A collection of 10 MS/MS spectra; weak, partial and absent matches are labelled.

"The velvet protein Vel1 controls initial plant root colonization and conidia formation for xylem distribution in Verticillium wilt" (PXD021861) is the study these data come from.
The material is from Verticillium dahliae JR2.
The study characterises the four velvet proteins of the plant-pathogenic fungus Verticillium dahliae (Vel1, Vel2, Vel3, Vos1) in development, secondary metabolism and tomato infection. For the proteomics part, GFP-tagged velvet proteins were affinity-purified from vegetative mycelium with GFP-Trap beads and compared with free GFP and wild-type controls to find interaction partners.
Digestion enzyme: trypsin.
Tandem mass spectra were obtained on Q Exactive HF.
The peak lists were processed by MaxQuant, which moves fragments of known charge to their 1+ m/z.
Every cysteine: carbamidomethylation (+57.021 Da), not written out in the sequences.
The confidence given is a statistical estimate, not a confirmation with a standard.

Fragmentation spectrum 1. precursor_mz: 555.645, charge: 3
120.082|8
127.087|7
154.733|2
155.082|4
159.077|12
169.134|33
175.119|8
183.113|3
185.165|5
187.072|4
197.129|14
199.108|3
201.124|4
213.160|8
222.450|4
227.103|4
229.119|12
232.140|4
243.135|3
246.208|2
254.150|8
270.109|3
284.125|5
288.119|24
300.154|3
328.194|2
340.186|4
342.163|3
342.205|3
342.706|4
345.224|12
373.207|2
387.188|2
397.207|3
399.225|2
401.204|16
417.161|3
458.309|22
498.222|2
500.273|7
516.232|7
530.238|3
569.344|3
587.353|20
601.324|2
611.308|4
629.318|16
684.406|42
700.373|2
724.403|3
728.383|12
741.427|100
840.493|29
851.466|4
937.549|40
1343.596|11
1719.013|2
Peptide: TGEIVEVPVGPELLGR (99%)
Intensity explained: 90%; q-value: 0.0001
Interpreted peaks: 175.12 is y1, 232.14 is y2, 345.22 is y3, 458.31 is y4, 587.35 is y5, 684.41 is y6, 342.71 is y6^2, 741.43 is y7, 840.49 is y8, 937.55 is y9, 159.08 is b2, 288.12 is b3, 401.20 is b4, 500.27 is b5, 629.32 is b6, 728.38 is b7, 569.34 is y5-18, 724.40 is y7-17, 270.11 is b3-18, 611.31 is b6-18, 373.21 is a4, 601.32 is a6, 127.09 is int(GP-28), 155.08 is int(GP), 169.13 is int(VP-28), 185.17 is int(IV-28), 187.07 is int(GE), 197.13 is int(VP), 199.11 is int(PE-28), 201.12 is int(VE-28), 213.16 is int(IV), 227.10 is int(PE), 229.12 is int(VE), 243.14 is int(EI), 254.15 is int(PVG), 284.13 is int(GPE), 300.15 is int(GEI), 340.19 is int(PEL), 342.21 is int(EIV), 397.21 is int(GPEL), 399.23 is int(GEIV)

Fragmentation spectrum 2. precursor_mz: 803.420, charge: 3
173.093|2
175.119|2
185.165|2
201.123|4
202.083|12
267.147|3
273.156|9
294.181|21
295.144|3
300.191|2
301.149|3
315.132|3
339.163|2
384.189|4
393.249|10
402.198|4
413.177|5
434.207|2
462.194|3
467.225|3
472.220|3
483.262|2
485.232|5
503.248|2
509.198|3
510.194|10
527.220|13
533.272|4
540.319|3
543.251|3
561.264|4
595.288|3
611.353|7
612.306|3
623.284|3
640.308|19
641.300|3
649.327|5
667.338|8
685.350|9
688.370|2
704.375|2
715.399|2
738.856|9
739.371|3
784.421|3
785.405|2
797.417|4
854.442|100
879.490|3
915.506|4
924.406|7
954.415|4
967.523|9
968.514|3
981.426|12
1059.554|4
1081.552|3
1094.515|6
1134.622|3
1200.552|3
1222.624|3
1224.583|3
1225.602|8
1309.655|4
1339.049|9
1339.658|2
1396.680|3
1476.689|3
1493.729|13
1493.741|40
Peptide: SGGVTTSLVLPGSGNNIGGEAFVFK (99%)
Intensity explained: 62%; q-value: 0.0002
Interpreted peaks: 294.18 is y2, 393.25 is y3, 540.32 is y4, 611.35 is y5, 797.42 is y7, 854.44 is y8, 967.52 is y9, 1081.55 is y10, 1339.66 is y13, 1396.68 is y14, 1493.74 is y15, 202.08 is b3, 301.15 is b4, 402.20 is b5, 503.25 is b6, 915.51 is b10, 1476.69 is y15-17, 738.86 is y15-17^2, 384.19 is b5-18, 485.23 is b6-18, 685.35 is b8-18, 784.42 is b9-18, 1309.66 is b15-18, 273.16 is a4, 201.12 is int(VT), 300.19 is int(SLV), 315.13 is int(GGEA), 413.18 is int(PGSGN), 527.22 is int(PGSGNN)

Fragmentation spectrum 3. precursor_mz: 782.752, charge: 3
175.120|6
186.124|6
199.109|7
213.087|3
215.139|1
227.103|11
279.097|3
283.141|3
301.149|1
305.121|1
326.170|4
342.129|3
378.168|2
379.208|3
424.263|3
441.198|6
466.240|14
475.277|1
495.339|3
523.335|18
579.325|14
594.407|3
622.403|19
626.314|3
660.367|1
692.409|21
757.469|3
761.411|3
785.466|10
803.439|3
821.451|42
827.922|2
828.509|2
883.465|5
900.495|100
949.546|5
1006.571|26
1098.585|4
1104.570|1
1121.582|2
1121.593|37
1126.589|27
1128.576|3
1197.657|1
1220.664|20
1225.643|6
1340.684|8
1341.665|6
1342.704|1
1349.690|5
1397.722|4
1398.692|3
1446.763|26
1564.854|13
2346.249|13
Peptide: RGPLVVYDPEVDGKELISGFR (99%)
Intensity explained: 89%; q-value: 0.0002
Interpreted peaks: 175.12 is y1, 379.21 is y3, 466.24 is y4, 579.33 is y5, 692.41 is y6, 821.45 is y7, 949.55 is y8, 475.28 is y8^2, 1006.57 is y9, 1121.59 is y10, 1220.66 is y11, 1446.76 is y13, 424.26 is b4, 523.34 is b5, 622.40 is b6, 785.47 is b7, 900.50 is b8, 1126.59 is b10, 1340.68 is b12, 827.92 is b15^2, 803.44 is y7-18, 1104.57 is y10-17, 883.47 is b8-17, 495.34 is a5, 594.41 is a6, 757.47 is a7, 2346.25 is parent, 186.12 is int(GK), 199.11 is int(PE-28), 213.09 is int(DP), 227.10 is int(PE), 279.10 is int(YD), 301.15 is int(DGK), 326.17 is int(PEV), 342.13 is int(DPE), 378.17 is int(VYD), 441.20 is int(DPEV), 626.31 is int(PEVDGK)

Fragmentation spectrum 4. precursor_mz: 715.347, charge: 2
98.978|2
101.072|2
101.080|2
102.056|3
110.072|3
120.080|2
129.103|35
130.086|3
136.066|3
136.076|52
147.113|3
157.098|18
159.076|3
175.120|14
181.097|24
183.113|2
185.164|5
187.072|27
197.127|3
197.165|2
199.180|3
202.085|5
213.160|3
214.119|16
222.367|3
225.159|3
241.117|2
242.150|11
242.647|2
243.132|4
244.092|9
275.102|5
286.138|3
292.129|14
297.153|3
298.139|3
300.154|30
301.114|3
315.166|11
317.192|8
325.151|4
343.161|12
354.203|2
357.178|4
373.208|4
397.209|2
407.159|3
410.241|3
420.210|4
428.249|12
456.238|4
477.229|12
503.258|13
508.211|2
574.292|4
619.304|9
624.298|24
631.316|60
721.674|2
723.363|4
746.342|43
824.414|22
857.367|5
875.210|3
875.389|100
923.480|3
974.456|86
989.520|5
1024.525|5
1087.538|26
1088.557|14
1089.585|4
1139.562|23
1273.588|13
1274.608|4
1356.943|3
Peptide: GVGELVEDGAGEAAR (99%)
Intensity explained: 64%; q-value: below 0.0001
Interpreted peaks: 175.12 is y1, 317.19 is y3, 503.26 is y5, 574.29 is y6, 631.32 is y7, 746.34 is y8, 875.39 is y9, 974.46 is y10, 1087.54 is y11, 1273.59 is y13, 157.10 is b2, 214.12 is b3, 343.16 is b4, 456.24 is b5, 857.37 is y9-18, 325.15 is b4-18, 129.10 is a2, 315.17 is a4, 428.25 is a5, 159.08 is int(GE-28), 185.16 is int(LV-28), 187.07 is int(GE), 213.16 is int(LV), 243.13 is int(EL), 244.09 is int(DGA), 286.14 is int(VGE), 300.15 is int(GEL), 301.11 is int(DGAG), 102.06 is immonium E

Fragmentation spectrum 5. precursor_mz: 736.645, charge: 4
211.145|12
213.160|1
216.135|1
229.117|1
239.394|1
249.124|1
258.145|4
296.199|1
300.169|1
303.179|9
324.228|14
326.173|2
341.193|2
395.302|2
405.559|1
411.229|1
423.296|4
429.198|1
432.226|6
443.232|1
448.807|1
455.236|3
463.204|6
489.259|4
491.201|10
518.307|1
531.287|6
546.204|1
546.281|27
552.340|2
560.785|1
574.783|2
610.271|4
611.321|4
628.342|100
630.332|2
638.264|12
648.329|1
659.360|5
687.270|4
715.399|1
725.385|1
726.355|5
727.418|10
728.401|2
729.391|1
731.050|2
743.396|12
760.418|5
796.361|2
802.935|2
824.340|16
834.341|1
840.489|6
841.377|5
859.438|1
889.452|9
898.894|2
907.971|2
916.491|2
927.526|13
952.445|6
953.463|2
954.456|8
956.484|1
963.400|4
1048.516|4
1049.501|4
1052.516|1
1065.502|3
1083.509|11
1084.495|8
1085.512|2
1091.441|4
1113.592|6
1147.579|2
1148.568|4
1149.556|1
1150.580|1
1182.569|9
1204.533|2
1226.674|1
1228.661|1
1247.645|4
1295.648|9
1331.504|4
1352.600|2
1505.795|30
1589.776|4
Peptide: (pyro)-QQNHFWKPVVNLDKLWSLVPVEQR (99%)
Intensity explained: 48%; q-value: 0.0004
Interpreted peaks: 303.18 is y2, 432.23 is y3, 531.29 is y4, 628.34 is y5, 727.42 is y6, 840.49 is y7, 927.53 is y8, 1113.59 is y9, 1226.67 is y10, 491.20 is b4, 638.26 is b5, 824.34 is b6, 952.45 is b7, 1049.50 is b8, 1148.57 is b9, 574.78 is b9^2, 1247.65 is b10, 1589.78 is b13, 859.44 is b14^2, 611.32 is y5-17, 463.20 is a4, 610.27 is a5, 213.16 is int(LV), 229.12 is int(LD), 296.20 is int(PVV), 300.17 is int(LW), 326.17 is int(PVE)

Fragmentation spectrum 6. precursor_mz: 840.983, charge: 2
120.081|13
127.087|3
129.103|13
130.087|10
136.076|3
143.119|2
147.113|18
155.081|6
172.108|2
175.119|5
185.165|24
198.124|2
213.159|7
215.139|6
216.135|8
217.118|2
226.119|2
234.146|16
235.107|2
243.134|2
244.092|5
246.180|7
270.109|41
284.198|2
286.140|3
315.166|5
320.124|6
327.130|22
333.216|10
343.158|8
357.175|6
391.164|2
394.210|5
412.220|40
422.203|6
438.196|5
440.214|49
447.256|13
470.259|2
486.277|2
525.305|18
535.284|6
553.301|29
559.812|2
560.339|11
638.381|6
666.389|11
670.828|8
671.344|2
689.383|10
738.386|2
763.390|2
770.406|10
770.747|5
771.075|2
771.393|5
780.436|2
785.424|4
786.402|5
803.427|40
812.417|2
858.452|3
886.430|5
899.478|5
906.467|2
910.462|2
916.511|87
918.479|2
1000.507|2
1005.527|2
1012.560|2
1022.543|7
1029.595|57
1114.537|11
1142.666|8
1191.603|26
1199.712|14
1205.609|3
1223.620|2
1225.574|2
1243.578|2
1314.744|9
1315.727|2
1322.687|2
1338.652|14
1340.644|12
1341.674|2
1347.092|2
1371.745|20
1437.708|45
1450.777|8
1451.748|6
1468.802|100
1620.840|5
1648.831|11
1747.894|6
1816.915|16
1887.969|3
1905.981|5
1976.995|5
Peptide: LVPGDGLILNELNSVK (99%)
Intensity explained: 61%; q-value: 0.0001
Interpreted peaks: 147.11 is y1, 246.18 is y2, 333.22 is y3, 447.26 is y4, 560.34 is y5, 689.38 is y6, 803.43 is y7, 916.51 is y8, 1029.60 is y9, 1142.67 is y10, 1199.71 is y11, 1314.74 is y12, 1371.75 is y13, 1468.80 is y14, 213.16 is b2, 129.10 is y1-18, 130.09 is y1-17, 785.42 is y7-18, 786.40 is y7-17, 899.48 is y8-17, 1012.56 is y9-17, 1450.78 is y14-18, 185.17 is a2, 127.09 is int(PG-28), 155.08 is int(PG), 215.14 is int(EL-28), 243.13 is int(EL), 244.09 is int(NE), 270.11 is int(PGD), 284.20 is int(GLI), 286.14 is int(DGL), 315.17 is int(LNS), 327.13 is int(PGDG), 357.18 is int(LNE), 440.21 is int(PGDGL), 470.26 is int(ILNE), 553.30 is int(PGDGLI)

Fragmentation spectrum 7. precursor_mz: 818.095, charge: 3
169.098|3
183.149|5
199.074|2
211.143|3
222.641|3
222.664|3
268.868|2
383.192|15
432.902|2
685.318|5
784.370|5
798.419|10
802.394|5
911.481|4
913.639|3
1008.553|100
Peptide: AAGTTDVSVPAVDFIPLAEYLFR (60%)
Interpreted peaks: 798.42 is y6, 911.48 is y7, 1008.55 is y8, 802.39 is b9, 685.32 is b8-18, 784.37 is b9-18, 169.10 is int(PA), 183.15 is int(IP-28), 211.14 is int(IP), 383.19 is int(PAVD)

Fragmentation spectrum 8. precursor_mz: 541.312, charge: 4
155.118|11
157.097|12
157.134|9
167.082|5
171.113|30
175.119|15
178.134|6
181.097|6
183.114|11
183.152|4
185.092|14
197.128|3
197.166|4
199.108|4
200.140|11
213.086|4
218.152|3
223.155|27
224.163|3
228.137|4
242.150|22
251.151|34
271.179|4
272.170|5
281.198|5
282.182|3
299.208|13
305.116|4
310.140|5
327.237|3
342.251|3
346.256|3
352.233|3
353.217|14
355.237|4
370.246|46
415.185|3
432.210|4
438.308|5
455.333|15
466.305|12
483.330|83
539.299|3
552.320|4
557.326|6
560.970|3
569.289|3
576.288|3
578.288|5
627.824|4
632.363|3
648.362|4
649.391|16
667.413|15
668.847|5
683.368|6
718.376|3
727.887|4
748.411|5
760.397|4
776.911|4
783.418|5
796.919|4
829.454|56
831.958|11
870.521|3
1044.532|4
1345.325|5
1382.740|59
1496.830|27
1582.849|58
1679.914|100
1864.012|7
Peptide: KAVAIPSISAEPERRPDVVK (90%)
Intensity explained: 64%; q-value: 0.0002
Interpreted peaks: 557.33 is y5, 648.36 is y11^2, 1382.74 is y12, 748.41 is y13^2, 1582.85 is y14, 1679.91 is y15, 1864.01 is y17, 200.14 is b2, 299.21 is b3, 370.25 is b4, 483.33 is b5, 667.41 is b7, 327.24 is y3-18, 683.37 is y12-17^2, 783.42 is y14-17^2, 831.96 is y15-17^2, 183.11 is b2-17, 281.20 is b3-18, 282.18 is b3-17, 352.23 is b4-18, 353.22 is b4-17, 466.31 is b5-17, 342.25 is a4, 455.33 is a5, 157.10 is int(PS-28), 167.08 is int(PS-18), 171.11 is int(AV), 185.09 is int(PS), 213.09 is int(PD), 242.15 is int(AVA), 355.24 is int(AVAI)

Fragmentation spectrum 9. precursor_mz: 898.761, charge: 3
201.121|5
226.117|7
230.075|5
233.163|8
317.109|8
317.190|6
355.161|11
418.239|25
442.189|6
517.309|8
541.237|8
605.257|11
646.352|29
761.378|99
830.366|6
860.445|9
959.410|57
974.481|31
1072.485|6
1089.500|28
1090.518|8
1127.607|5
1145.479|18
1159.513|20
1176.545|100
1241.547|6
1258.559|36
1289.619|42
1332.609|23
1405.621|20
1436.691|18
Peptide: YPDTQPQEWLFLSDNVDEVTAAR (99%)
Intensity explained: 94%; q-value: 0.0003
Interpreted peaks: 317.19 is y3, 418.24 is y4, 517.31 is y5, 646.35 is y6, 761.38 is y7, 860.45 is y8, 974.48 is y9, 1089.50 is y10, 1176.55 is y11, 1289.62 is y12, 1436.69 is y13, 605.26 is b5, 830.37 is b7, 959.41 is b8, 1145.48 is b9, 1258.56 is b10, 1405.62 is b11, 1072.49 is y10-17, 1159.51 is y11-17, 1241.55 is b10-17, 201.12 is int(LS), 226.12 is int(QP), 230.08 is int(DN), 317.11 is int(SDN), 355.16 is int(PQE), 442.19 is int(PDTQ), 541.24 is int(PQEW)

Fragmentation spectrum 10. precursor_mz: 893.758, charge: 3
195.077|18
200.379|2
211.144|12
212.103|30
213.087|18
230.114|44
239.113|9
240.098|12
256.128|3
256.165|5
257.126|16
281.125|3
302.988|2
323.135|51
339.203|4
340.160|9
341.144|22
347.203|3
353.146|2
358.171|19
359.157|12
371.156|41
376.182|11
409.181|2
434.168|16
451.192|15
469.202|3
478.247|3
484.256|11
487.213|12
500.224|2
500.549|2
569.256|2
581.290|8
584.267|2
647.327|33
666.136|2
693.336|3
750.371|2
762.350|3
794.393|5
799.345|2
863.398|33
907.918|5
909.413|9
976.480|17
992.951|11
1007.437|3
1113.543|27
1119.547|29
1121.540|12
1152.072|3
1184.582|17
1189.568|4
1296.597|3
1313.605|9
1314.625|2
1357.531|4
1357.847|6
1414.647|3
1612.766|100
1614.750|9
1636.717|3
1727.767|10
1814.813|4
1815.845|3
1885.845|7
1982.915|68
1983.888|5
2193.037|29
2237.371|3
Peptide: (ac)-STQQPLPASDPTTEAHITDYHATR (99%)
Intensity explained: 71%; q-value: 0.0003
Interpreted peaks: 347.20 is y3, 484.26 is y4, 647.33 is y5, 762.35 is y6, 863.40 is y7, 976.48 is y8, 1113.54 is y9, 1184.58 is y10, 1313.61 is y11, 1414.65 is y12, 1612.77 is y14, 1727.77 is y15, 1814.81 is y16, 907.92 is y16^2, 1885.85 is y17, 1982.92 is y18, 2193.04 is y20, 359.16 is b3, 487.21 is b4, 584.27 is b5, 794.39 is b7, 1296.60 is y11-17, 1152.07 is y21-18^2, 213.09 is b2-18, 341.14 is b3-18, 469.20 is b4-18, 211.14 is int(PL), 212.10 is int(TQ-18), 230.11 is int(TQ), 256.13 is int(PAS), 257.13 is int(QQ), 339.20 is int(QPL), 340.16 is int(TQQ-18), 358.17 is int(TQQ), 371.16 is int(PASD), 569.26 is int(PASDPT), 581.29 is int(PLPASD)